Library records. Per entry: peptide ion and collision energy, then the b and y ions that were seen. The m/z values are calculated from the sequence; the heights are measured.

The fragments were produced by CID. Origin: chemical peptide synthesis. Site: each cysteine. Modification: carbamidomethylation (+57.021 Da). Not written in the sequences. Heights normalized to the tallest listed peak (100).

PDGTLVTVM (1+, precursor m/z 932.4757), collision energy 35
270.108 3 b3+
371.156 14 b4+
449.243 2 y4+
484.240 21 b5+
562.327 2 y5+
583.309 100 b6+
684.356 36 b7+
720.396 5 y7+
783.425 76 b8+

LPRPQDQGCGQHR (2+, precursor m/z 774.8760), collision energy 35
312.178 1 y2+
367.245 6 b3+
440.236 1 y3+
464.298 2 b4+
497.258 5 y4+
591.757 8 y10++
619.291 2 b11++
657.289 3 y5+
669.808 19 y11++
687.820 4 b12++
707.383 100 b6+
714.310 5 y6+
718.334 3 y12++
835.442 4 b7+
842.369 88 y7+
892.464 1 b8+
957.396 3 y8+
1052.494 2 b9+
1109.516 2 b10+
1182.507 22 y10+
1237.574 5 b11+
1374.633 19 b12+

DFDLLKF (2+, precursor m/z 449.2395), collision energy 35
166.086 81 y1+
263.103 36 b2+
294.181 33 y2+
366.700 32 b6++
378.130 26 b3+
391.726 6 y6++
407.265 30 y3+
491.214 24 b4+
520.349 23 y4+
604.298 100 b5+
635.376 99 y5+
732.393 96 b6+

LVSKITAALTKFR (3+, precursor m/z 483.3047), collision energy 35
175.119 2 y1+
213.160 7 b2+
276.169 4 y4++
322.187 7 y2+
332.711 5 y5++
357.231 2 b7++
368.229 4 y6++
403.748 4 y7++
428.287 1 b4+
449.292 1 b9++
450.282 10 y3+
454.272 8 y8++
499.816 1 b10++
510.814 21 y9++
541.371 1 b5+
551.330 21 y4+
563.863 1 b11++
574.861 7 y10++
618.377 100 y11++
637.398 1 b12++
664.414 8 y5+
667.911 9 y12++
713.456 2 b7+
735.451 4 y6+
784.493 8 b8+
806.488 3 y7+
897.577 2 b9+
907.536 5 y8+
1020.620 3 y9+

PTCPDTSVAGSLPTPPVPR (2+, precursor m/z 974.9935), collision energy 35
272.172 1 y2+
359.138 8 b3+
456.191 2 b4+
468.293 3 y4+
482.285 1 y9++
565.346 68 y5+
571.218 12 b5+
666.393 4 y6+
672.266 6 b6+
689.888 1 y14++
759.298 4 b7+
763.446 100 y7+
795.928 8 y16++
858.366 12 b8+
875.943 19 y17++
876.530 47 y8+
926.467 2 y18++
929.403 13 b9+
963.562 11 y9+
986.425 2 b10+
1020.584 47 y10+
1073.457 7 b11+
1091.621 62 y11+
1186.541 21 b12+
1190.689 16 y12+
1277.721 18 y13+
1283.594 1 b13+
1378.769 18 y14+
1384.641 20 b14+
1493.796 2 y15+
1590.849 44 y16+
1677.815 10 b17+
1750.879 1 y17+

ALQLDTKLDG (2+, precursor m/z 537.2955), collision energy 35
185.128 5 b2+
191.066 8 y2+
304.150 2 y3+
313.187 19 b3+
385.724 1 b7++
426.271 13 b4+
432.245 6 y4+
442.266 5 b8++
445.235 40 y8++
499.779 100 b9++
501.777 5 y9++
642.346 5 b6+
648.320 28 y6+
761.404 37 y7+
770.441 9 b7+
883.525 31 b8+
889.463 12 y8+

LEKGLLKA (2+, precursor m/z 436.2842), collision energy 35
214.629 44 b4++
218.150 19 y2+
243.134 37 b2+
271.171 1 b5++
315.221 32 y6++
327.713 1 b6++
331.234 9 y3+
371.229 12 b3+
379.742 16 y7++
391.760 56 b7++
428.250 41 b4+
444.318 2 y4+
501.340 49 y5+
541.334 24 b5+
629.434 100 y6+
654.419 80 b6+
758.477 14 y7+
782.513 2 b7+

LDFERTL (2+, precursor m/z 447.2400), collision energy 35
132.102 2 y1+
229.118 53 b2+
233.150 3 y2+
333.184 15 y5++
376.187 7 b3+
381.693 8 b6++
389.251 14 y3+
390.698 5 y6++
505.229 3 b4+
518.293 18 y4+
661.330 4 b5+
665.362 100 y5+
762.378 9 b6+
780.389 15 y6+

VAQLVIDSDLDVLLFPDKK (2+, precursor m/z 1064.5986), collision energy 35
299.171 3 b3+
412.255 30 b4+
487.287 91 y4+
511.324 33 b5+
594.355 6 y10++
624.408 24 b6+
634.356 73 y5+
695.385 3 y12++
739.435 21 b7+
747.440 33 y6+
809.440 12 y14++
826.467 9 b8+
858.975 45 y15++
860.524 42 y7+
915.517 18 y16++
941.494 21 b9+
959.592 82 y8+
979.546 18 y17++
991.546 12 b18++
1015.064 15 y18++
1054.578 9 b10+
1074.619 12 y9+
1169.605 27 b11+
1187.703 36 y10+
1268.673 33 b12+
1302.730 24 y11+
1381.757 33 b13+
1389.762 76 y12+
1494.841 30 b14+
1504.789 79 y13+
1617.873 100 y14+
1641.910 27 b15+
1716.942 24 y15+
1830.026 6 y16+

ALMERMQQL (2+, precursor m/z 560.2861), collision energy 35
185.128 4 b2+
260.160 12 y2+
316.169 2 b3+
388.219 5 y3+
402.705 5 y6++
430.710 6 b7++
445.212 4 b4+
468.225 30 y7++
494.739 100 b8++
519.260 5 y4+
524.768 3 y8++
601.313 9 b5+
675.361 6 y5+
732.353 14 b6+
804.403 14 y6+
860.412 38 b7+
935.444 17 y7+
988.470 4 b8+

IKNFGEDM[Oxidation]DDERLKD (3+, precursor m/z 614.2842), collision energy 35
242.186 5 b2+
262.140 1 y2+
330.687 6 y5++
356.229 3 b3+
388.201 4 y6++
503.298 2 b4+
519.232 9 y8++
531.325 3 y4+
533.729 2 b9++
576.745 30 y9++
591.243 3 b10++
641.267 1 y10++
660.367 3 y5+
669.778 11 y11++
689.362 2 b6+
733.814 6 b12++
743.312 17 y12++
775.394 2 y6+
790.357 6 b13++
800.333 100 y13++
804.389 4 b7+
854.404 4 b14++
864.381 7 y14++
1066.451 2 b9+
1181.478 1 b10+
1338.548 1 y11+

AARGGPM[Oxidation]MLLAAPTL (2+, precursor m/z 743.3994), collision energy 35
233.150 1 y2+
330.202 43 y3+
401.239 14 y4+
413.226 2 b5+
451.223 2 b9++
472.277 5 y5+
507.765 5 b10++
543.283 14 b11++
578.802 19 b12++
585.361 10 y6+
627.328 8 b13++
657.314 2 b7+
672.362 4 y13++
677.852 41 b14++
698.445 4 y7+
707.881 3 y14++
788.354 2 b8+
829.485 1 y8+
901.438 15 b9+
1014.522 21 b10+
1073.573 1 y10+
1085.559 30 b11+
1156.597 100 b12+
1187.616 3 y12+